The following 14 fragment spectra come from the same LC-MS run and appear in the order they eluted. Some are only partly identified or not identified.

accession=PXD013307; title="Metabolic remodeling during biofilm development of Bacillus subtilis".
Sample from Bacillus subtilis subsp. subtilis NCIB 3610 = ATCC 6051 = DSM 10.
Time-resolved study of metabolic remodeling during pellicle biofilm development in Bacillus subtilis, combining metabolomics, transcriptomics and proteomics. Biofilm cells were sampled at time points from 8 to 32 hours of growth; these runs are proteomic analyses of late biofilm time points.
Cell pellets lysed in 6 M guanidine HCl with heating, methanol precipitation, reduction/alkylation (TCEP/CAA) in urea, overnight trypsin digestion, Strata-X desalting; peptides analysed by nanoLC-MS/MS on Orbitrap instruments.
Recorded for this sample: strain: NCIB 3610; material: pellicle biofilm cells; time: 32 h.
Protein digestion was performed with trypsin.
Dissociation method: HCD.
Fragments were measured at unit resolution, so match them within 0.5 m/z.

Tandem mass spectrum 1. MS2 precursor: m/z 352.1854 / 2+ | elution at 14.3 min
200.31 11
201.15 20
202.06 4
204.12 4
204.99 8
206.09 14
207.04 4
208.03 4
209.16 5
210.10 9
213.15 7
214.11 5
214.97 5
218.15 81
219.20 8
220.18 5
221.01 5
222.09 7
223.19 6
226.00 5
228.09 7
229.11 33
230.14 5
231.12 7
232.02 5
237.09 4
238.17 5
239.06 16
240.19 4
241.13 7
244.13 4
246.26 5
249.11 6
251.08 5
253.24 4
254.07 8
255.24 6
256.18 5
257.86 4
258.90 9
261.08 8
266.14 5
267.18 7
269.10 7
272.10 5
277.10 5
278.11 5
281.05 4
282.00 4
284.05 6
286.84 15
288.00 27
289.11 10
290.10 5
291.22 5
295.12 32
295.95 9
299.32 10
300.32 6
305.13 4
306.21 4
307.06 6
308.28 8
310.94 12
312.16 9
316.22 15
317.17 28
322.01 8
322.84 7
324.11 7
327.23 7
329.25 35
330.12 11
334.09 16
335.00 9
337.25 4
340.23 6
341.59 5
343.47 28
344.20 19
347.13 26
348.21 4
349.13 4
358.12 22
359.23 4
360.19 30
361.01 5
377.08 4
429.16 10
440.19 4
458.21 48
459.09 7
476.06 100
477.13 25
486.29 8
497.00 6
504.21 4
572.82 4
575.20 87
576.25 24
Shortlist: {"GAVEEAK": 0.60}
What each peak is: 218.15 y2, 347.13 y3, 476.06 y4, 575.20 y5, 228.09 b3, 210.10 b3-H2O, 477.13 y4 isotope, 576.25 y5 isotope

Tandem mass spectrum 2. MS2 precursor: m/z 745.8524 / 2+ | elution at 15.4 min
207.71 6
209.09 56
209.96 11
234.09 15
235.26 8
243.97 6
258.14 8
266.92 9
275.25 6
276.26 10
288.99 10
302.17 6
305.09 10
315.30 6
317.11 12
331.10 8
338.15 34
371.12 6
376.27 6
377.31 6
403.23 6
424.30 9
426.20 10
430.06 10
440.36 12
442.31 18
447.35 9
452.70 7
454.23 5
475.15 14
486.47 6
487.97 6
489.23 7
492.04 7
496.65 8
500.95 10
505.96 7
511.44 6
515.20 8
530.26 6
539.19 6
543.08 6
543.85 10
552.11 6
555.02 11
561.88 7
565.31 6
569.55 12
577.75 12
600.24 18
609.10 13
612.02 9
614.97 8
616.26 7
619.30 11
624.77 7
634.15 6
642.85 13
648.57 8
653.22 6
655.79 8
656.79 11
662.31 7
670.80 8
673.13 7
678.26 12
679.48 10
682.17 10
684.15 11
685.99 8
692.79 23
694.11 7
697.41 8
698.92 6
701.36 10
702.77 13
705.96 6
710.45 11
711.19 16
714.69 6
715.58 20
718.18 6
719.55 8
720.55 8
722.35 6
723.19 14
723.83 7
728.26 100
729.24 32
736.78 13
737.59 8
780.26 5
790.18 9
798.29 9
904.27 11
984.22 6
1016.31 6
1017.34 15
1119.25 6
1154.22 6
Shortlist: no reliable match

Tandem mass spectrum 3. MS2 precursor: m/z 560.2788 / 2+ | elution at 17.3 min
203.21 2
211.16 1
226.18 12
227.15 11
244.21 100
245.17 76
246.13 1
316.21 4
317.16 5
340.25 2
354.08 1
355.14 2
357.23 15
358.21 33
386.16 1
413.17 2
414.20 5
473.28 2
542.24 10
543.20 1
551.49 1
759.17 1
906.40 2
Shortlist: unidentified

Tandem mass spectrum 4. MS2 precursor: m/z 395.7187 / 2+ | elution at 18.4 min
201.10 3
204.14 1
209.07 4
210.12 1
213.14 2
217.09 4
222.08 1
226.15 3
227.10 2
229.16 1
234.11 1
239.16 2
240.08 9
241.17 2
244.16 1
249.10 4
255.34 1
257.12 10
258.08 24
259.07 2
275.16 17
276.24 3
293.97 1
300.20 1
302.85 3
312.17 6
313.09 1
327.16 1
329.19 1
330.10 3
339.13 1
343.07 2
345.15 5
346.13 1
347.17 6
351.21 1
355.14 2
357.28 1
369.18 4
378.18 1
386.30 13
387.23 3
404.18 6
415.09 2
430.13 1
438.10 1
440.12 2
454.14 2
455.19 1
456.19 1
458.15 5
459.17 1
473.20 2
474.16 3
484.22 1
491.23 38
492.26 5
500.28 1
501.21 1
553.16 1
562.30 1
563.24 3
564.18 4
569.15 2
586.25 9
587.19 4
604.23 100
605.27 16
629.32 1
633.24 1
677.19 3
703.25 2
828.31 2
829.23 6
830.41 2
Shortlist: {"SVLSEQK": 0.90}
Mods: none | Cleavages seen: 4 of 6
What each peak is: 275.16 y2, 404.18 y3, 491.23 y4, 604.23 y5, 302.85 y5++, 257.12 y2-H2O, 258.08 y2-NH3, 474.16 y4-NH3, 586.25 y5-H2O, 369.18 b4-H2O, 492.26 y4 isotope, 605.27 y5 isotope

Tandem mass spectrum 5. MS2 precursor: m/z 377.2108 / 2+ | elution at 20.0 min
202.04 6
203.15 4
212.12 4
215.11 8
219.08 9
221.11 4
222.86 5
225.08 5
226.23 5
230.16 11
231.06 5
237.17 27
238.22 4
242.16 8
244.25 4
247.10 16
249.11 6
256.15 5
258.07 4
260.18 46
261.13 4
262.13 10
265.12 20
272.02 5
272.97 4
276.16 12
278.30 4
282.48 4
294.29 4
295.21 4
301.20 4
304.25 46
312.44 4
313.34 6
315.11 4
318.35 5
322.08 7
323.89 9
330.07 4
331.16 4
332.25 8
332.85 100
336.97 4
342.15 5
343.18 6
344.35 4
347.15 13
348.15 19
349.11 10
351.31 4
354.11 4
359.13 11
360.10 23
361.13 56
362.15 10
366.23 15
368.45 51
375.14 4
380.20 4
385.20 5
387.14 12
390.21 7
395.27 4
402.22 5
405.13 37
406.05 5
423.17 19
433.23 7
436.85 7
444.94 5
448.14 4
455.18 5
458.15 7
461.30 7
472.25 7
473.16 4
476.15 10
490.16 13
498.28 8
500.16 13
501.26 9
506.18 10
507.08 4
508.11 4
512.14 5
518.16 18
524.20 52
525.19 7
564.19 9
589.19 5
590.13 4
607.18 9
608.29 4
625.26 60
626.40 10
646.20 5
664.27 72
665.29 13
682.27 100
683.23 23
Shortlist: {"AGTYTIK": 0.90}
Mods: none | Cleavages seen: 6 of 6
What each peak is: 260.18 y2, 361.13 y3, 524.20 y4, 625.26 y5, 682.27 y6, 230.16 b3, 607.18 b6, 343.18 y3-H2O, 506.18 y4-H2O, 212.12 b3-H2O, 476.15 b5-H2O, 589.19 b6-H2O, 202.04 a3, 368.45 precursor-H2O++, 362.15 y3 isotope, 507.08 y4-H2O isotope, 525.19 y4 isotope, 626.40 y5 isotope, 683.23 y6 isotope

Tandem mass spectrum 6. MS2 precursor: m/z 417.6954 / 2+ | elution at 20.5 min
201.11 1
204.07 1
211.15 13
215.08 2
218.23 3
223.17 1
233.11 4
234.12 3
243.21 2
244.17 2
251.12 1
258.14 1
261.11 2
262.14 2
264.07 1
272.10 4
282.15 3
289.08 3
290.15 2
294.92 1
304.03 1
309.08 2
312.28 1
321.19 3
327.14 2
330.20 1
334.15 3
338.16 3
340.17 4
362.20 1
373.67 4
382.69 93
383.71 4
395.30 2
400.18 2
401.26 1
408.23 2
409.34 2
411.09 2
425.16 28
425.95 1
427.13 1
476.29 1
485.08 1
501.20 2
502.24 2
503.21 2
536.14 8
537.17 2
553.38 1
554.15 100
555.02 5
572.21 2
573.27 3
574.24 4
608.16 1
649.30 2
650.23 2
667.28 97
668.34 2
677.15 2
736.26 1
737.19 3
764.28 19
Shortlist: unidentified

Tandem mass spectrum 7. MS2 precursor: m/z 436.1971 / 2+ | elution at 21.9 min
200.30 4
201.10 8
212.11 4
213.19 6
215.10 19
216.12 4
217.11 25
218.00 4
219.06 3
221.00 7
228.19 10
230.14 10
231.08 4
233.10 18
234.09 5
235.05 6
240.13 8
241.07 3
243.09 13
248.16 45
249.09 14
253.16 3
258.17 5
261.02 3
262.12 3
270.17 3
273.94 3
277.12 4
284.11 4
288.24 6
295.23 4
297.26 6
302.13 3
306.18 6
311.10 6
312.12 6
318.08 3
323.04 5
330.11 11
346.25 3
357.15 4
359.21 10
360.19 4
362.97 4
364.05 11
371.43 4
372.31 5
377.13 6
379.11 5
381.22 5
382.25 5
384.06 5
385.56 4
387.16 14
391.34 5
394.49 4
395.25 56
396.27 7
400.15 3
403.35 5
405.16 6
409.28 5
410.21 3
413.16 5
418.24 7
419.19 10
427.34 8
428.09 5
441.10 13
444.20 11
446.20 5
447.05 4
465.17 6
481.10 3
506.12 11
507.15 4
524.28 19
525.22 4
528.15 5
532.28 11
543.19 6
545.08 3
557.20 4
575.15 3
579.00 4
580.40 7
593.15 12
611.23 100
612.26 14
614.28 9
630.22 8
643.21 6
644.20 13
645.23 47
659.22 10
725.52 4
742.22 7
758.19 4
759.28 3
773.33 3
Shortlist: {"EMSEFTK": 0.95}
Mods: none | Cleavages seen: 4 of 6
What each peak is: 248.16 y2, 395.25 y3, 524.28 y4, 611.23 y5, 261.02 b2, 230.14 y2-H2O, 243.09 b2-H2O, 330.11 b3-H2O, 233.10 a2, 396.27 y3 isotope, 525.22 y4 isotope, 612.26 y5 isotope

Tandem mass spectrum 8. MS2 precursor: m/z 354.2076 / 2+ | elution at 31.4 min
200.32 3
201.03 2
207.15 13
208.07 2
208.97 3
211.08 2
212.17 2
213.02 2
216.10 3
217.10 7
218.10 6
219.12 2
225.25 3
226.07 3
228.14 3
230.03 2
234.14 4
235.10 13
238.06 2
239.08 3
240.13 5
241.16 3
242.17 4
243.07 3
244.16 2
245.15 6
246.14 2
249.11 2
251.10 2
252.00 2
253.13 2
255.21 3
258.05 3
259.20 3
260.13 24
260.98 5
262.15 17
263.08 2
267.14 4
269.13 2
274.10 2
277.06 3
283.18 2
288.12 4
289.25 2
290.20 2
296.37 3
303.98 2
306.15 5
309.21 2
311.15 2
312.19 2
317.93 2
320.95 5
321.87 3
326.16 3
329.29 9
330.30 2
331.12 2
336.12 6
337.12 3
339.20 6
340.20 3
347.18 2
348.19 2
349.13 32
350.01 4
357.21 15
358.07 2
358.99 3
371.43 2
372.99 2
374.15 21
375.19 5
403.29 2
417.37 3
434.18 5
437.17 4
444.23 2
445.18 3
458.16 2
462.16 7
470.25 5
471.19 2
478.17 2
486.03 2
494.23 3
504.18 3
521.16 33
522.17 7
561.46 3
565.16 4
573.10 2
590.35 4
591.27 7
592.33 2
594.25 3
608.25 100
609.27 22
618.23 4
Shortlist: unidentified

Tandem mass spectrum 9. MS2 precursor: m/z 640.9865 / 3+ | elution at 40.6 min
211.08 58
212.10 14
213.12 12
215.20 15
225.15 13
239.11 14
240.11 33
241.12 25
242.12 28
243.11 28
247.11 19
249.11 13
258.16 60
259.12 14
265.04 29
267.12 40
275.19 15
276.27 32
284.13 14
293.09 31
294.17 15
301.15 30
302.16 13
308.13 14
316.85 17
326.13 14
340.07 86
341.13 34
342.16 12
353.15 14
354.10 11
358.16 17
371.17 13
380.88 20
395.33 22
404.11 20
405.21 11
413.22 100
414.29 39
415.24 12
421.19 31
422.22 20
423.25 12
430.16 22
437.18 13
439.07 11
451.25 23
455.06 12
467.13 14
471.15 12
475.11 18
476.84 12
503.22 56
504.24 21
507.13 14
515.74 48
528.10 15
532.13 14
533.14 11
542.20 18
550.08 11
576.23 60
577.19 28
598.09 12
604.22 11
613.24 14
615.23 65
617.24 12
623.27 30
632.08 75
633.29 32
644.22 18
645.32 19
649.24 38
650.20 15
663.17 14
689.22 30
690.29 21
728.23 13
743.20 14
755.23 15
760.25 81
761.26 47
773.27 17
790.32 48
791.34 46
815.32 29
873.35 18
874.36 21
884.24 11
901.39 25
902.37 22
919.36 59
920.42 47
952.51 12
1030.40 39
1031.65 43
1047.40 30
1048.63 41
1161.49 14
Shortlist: not identified

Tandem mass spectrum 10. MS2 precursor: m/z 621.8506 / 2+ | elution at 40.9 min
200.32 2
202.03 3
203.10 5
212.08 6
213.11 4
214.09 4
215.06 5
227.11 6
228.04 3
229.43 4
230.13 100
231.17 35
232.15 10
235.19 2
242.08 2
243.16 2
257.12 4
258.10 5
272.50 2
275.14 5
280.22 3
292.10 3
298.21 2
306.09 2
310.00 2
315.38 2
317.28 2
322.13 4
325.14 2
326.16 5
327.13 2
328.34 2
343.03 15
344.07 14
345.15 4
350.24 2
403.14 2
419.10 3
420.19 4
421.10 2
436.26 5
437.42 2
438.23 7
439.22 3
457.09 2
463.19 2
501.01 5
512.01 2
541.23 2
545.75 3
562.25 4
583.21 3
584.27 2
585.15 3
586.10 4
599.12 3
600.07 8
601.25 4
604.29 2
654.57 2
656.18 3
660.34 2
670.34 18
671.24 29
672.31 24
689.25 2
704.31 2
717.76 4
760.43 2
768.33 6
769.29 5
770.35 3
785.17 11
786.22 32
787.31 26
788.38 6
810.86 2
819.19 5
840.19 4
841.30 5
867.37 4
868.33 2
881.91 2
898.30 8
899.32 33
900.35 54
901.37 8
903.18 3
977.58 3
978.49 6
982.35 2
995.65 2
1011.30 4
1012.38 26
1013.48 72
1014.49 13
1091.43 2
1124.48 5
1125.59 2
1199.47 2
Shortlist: {"MPIRSLAELGR": 0.35}
What each peak is: 585.15 b5, 898.30 b8, 215.06 y2-NH3, 670.34 a6

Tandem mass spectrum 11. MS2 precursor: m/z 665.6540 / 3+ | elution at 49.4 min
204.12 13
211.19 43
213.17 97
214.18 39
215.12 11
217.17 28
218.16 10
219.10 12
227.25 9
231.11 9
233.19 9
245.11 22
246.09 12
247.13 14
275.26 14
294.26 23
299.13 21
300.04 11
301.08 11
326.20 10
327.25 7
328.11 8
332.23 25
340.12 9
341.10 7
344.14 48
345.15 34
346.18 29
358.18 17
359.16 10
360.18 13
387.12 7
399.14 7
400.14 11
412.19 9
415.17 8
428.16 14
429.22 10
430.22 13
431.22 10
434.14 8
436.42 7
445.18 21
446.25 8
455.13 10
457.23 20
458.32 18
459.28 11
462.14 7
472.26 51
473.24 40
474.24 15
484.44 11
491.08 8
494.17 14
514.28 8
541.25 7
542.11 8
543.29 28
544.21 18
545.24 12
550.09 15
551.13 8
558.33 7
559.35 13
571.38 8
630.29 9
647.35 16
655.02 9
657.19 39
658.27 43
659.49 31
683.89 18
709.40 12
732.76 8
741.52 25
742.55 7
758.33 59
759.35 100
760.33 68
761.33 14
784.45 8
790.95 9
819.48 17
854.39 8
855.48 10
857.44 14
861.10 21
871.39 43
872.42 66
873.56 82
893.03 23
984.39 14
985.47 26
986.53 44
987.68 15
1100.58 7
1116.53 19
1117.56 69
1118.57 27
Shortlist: none found

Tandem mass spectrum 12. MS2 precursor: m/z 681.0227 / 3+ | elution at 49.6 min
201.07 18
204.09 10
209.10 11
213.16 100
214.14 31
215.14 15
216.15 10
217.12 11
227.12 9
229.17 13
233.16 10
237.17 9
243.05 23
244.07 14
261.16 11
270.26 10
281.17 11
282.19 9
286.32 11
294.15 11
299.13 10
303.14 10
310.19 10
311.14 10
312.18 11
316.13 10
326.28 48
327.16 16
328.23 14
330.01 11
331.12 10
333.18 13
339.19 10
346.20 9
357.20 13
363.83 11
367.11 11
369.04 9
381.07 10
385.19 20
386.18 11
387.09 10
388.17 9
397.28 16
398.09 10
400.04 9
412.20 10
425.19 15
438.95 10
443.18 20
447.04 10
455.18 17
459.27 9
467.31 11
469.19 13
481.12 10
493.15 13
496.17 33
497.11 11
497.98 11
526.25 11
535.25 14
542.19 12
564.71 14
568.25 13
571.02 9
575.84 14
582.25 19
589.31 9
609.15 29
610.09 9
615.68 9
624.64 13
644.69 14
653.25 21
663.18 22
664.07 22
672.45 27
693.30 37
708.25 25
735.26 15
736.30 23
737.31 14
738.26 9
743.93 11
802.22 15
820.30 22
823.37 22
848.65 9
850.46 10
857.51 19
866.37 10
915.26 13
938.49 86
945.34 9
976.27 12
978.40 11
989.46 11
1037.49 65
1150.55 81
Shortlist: unknown

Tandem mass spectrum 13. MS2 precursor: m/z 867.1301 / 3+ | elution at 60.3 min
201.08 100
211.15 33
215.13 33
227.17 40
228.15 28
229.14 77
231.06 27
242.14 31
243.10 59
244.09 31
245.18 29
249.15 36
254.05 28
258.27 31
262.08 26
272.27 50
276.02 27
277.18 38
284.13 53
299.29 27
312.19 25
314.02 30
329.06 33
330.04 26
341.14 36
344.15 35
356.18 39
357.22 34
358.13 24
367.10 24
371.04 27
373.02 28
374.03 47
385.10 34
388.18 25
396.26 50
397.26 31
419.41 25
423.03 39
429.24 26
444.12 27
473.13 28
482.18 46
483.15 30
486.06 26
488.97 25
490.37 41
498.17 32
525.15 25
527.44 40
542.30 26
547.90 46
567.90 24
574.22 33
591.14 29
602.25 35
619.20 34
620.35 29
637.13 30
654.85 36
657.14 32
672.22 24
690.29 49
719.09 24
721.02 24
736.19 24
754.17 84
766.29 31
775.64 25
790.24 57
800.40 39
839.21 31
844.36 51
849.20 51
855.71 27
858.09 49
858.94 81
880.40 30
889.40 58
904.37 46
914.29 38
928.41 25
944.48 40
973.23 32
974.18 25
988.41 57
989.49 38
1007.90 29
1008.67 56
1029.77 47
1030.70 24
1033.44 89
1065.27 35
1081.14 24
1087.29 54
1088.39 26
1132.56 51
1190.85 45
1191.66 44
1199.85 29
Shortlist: none found

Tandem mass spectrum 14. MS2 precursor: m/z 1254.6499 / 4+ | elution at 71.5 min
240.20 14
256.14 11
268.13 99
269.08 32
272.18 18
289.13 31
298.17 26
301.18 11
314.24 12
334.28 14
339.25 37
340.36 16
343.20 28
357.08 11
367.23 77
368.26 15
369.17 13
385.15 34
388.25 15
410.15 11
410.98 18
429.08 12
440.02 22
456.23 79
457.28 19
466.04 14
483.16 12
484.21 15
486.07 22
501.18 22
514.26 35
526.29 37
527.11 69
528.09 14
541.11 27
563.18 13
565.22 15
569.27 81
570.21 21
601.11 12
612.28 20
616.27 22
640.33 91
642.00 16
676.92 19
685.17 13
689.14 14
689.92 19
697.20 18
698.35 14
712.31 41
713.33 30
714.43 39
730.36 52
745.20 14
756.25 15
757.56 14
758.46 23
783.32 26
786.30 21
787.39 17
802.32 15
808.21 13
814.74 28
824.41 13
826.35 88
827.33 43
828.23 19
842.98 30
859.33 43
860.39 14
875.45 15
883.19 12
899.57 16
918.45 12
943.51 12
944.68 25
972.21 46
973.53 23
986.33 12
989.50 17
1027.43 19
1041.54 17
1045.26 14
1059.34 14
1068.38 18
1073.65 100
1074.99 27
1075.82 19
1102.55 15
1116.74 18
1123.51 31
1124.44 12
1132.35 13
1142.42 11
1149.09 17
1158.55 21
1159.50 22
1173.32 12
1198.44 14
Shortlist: no peptide assigned